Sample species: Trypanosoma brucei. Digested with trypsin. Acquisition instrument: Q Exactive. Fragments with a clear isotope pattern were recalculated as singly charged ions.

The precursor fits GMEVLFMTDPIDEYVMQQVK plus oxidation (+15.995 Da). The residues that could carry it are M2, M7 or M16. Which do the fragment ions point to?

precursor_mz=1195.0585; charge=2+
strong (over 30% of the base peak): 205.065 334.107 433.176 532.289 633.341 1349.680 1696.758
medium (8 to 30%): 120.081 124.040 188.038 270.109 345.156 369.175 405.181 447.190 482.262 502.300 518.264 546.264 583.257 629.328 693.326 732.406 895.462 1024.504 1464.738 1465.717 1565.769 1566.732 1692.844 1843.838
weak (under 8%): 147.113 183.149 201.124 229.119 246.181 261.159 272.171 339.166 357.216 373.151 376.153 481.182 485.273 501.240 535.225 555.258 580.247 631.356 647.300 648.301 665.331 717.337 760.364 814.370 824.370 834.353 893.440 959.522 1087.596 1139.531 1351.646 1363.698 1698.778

The evidence from b2+ at 205.065, b3+ at 334.107 and b4+ at 433.176 fits M2 and not M7. The modification must be on M2, not on M16, to fit b2+ at 205.065, b3+ at 334.107 and y11+ at 1349.680. Site = M2; peptide = GM[+15.9949]EVLFMTDPIDEYVMQQVK.

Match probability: 0.99
Fragment assignments: [(120.081, "imm(F)"), (147.113, "y1+"), (201.124, "internal EV-CO"), (205.065, "b2+"), (229.119, "internal EV"), (246.181, "y2+"), (261.159, "internal LF"), (270.109, "b3-CH4SO+"), (334.107, "b3+"), (357.216, "y3-NH3+"), (369.175, "b4-CH4SO+"), (376.153, "internal M[+15.9949]EV"), (405.181, "a4+"), (433.176, "b4+"), (482.262, "b5-CH4SO+"), (485.273, "y4-NH3+"), (502.300, "y4+"), (518.264, "a5+"), (546.264, "b5+"), (629.328, "b6-CH4SO+"), (633.341, "y5+"), (665.331, "a6+"), (693.326, "b6+"), (732.406, "y6+"), (824.370, "b7+"), (895.462, "y7+"), (1024.504, "y8+"), (1139.531, "y9+"), (1349.680, "y11+"), (1565.769, "y13+"), (1843.838, "y15+")]